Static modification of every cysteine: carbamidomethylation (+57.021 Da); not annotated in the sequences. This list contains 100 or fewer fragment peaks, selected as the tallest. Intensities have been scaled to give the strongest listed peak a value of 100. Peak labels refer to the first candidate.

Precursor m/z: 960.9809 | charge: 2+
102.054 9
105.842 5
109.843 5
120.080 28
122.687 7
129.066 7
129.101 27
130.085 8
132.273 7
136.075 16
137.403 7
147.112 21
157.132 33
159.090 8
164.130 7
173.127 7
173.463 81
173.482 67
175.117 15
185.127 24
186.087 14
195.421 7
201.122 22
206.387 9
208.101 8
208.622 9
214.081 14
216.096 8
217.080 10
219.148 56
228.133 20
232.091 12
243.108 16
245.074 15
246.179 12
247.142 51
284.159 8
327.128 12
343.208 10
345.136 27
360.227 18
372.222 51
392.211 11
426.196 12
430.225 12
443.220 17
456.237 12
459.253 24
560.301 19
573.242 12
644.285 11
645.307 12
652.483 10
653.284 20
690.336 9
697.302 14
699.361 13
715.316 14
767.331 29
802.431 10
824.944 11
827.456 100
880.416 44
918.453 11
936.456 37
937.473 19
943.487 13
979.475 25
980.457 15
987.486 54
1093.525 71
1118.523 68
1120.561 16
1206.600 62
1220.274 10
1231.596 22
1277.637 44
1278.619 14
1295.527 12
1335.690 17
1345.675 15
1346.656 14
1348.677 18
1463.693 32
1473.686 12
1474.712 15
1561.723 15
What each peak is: y1 +K = 147.112, y4 +PGA = 372.222, y5 +S = 459.253, y6 +T = 560.301, y9 +PGL = 827.456, y10 +C = 987.486, y11 +M = 1118.523, y12 +I = 1231.596, y16 = 1561.723, b2 +FV = 247.142, b3 +L = 360.227, b7 = 690.336, y1-18 = 129.101, y1-17 = 130.085, y2-17 = 201.122, a2 = 219.148, int. SGA = 216.096, imm. F = 120.080
Top hit: FVLSGAN[+0.9840]IMCPGLTSPGAK
Confidence in the match: confident
PTMs: deamidation on N7
Matched intensity: 33%
Cleavages seen: 10 of 18
Protein: Malignant T-cell-amplified sequence (H4Q32_020882, A0ABQ8M3S8)
Position in protein: 112-130
Precursor neutral mass: 1919.947 Da
Order not fixed by the main ion series: F1-V2, S4-N7, P11-L13, P16-A18

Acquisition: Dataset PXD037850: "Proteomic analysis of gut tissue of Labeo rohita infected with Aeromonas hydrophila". The sample was prepared from Labeo rohita. The sample: material: intestine tissue; treatment: vehicle (PBS injection); time: 48 hours post infection. Protease used: trypsin. Run on Orbitrap Fusion, fragmented with HCD.